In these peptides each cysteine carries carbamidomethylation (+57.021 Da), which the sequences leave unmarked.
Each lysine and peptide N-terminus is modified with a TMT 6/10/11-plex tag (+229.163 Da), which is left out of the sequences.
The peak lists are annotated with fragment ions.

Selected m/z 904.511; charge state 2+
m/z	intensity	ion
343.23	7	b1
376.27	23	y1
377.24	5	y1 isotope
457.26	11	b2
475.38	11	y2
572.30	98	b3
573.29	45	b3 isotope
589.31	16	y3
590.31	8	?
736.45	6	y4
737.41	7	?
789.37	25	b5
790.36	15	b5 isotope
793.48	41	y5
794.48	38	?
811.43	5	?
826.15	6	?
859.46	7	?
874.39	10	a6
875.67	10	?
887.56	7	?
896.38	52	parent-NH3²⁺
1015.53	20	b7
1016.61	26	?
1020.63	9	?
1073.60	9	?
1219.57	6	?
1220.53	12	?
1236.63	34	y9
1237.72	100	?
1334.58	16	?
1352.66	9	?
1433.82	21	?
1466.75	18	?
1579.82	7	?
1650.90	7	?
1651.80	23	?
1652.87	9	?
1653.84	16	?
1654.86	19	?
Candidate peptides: {"LNDGCIIGFNVK": "secure"}
Mods: only the fixed ones
Bonds covered: 9 of 11
Measured neutral mass: 1807.007 Da
Order not shown by the fragments: G4-C5

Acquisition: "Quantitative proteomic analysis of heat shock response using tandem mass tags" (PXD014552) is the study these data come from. The sample material stems from Saccharomyces cerevisiae. Sample details: run type: fraction series; method: TMT 2-plex, multinotch SPS-MS3, Orbitrap Fusion; fraction: super-fraction 12. Fragment masses are of low resolution, good to about 0.5 m/z.